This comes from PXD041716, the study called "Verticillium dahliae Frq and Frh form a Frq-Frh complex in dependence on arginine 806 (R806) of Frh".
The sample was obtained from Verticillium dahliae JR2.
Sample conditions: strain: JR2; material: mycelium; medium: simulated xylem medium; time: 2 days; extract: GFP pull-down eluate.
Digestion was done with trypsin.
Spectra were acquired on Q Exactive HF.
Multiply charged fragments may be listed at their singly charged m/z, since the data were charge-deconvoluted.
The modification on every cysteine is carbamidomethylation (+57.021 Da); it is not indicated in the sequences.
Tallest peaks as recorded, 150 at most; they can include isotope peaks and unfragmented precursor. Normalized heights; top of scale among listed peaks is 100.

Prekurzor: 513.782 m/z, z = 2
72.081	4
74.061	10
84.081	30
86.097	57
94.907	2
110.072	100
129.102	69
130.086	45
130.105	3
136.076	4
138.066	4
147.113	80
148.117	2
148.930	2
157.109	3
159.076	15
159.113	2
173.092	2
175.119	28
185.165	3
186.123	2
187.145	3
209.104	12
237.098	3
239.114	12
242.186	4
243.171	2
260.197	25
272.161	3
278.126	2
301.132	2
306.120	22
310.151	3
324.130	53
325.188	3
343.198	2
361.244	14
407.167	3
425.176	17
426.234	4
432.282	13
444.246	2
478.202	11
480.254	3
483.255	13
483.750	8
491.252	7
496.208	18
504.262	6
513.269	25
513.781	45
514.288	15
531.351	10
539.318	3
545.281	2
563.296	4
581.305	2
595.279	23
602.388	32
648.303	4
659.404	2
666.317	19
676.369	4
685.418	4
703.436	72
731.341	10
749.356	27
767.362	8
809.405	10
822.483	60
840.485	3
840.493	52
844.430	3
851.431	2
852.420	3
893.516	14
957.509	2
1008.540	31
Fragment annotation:
mz,ion
72.081,V immonium
74.061,T immonium
84.081,K-NH3 immonium
86.097,L/I immonium
110.072,H immonium
129.102,y(1)-H2O
130.086,y(1)-NH3
130.105,y(1)-H2O M+1
147.113,y(1)
148.117,y(1) M+1
159.076,a(2)
173.092,TA internal
209.104,AH internal
239.114,HT internal
242.186,y(2)-H2O
243.171,y(2)-NH3
260.197,y(2)
272.161,TAV internal
306.120,b(3)-H2O
310.151,AHT internal
324.130,b(3)
343.198,TAVA internal
361.244,y(3)
407.167,b(4)-H2O
425.176,b(4)
432.282,y(4)
478.202,b(5)-H2O
496.208,b(5)
513.781,precursor 2+
531.351,y(5)
595.279,b(6)
602.388,y(6)
648.303,b(7)-H2O
666.317,b(7)
685.418,y(7)-H2O
703.436,y(7)
749.356,b(8)-H2O
767.362,b(8)
822.483,y(8)-H2O
840.493,y(8)
893.516,y(9)-H2O
What it could be:
1) DAHTAVATLK, probability 0.99
Mods: none
Molecular formula: C44H75N13O15
Monoisotopic mass: 1025.5506 Da
Matched intensity: 81%
Backbone bonds with an ion: 8 of 9
Protein's organism: Verticillium dahliae
Measured neutral mass: 1025.549 Da
Stretches of unproven order: D1-A2